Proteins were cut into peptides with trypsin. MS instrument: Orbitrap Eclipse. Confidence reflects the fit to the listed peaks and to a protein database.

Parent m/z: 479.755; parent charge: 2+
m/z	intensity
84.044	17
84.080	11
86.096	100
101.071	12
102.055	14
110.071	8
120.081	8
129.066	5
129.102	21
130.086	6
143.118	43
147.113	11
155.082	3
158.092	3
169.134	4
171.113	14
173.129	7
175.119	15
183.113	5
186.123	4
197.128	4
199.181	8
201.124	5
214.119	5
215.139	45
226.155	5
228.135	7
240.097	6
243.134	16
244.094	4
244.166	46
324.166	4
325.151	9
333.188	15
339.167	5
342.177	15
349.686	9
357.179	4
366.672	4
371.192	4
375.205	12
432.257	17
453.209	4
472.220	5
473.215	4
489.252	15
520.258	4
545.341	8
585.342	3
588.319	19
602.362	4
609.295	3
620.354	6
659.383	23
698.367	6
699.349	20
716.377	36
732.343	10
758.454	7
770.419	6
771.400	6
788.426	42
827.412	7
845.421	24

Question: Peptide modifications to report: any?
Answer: None.

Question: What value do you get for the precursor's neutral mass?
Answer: It is 957.495 Da, since (m/z − 1.00728) × 2 gives that value.

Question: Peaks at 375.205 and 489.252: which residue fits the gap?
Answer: The gap is 114.047, which matches asparagine (N), residue mass 114.043.

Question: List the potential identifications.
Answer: LEQVNMPK
Estimated probability: 99%
Competing matches: nothing close

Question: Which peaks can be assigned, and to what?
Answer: immonium E-H2O (84.044) | immonium K-NH3 (84.080) | immonium L/I (86.096) | immonium Q (101.071) | immonium E (102.055) | y1-H2O (129.102) | y1-NH3 (130.086) | y1 (147.113) | VN-CO internal (186.123) | VN internal (214.119) | a2 (215.139) | y2-H2O (226.155) | QV internal (228.135) | b2 (243.134) | y2 (244.166) | EQV-H2O internal (339.167) | QVN internal (342.177) | EQV internal (357.179) | b3 (371.192) | y3 (375.205) | y4-NH3 (472.220) | QVNM internal (473.215) | y4 (489.252) | y5 (588.319) | y6-NH3 (699.349) | y6 (716.377) | y7-H2O (827.412) | y7 (845.421)
Another precursor seems to contribute: AVENLVSAR/2 at m/z 479.77, with b2 (171.113) | y1 (175.119) | y3 (333.188) | y4 (432.257) | y5 (545.341) | y6 (659.383) | y7 (788.426)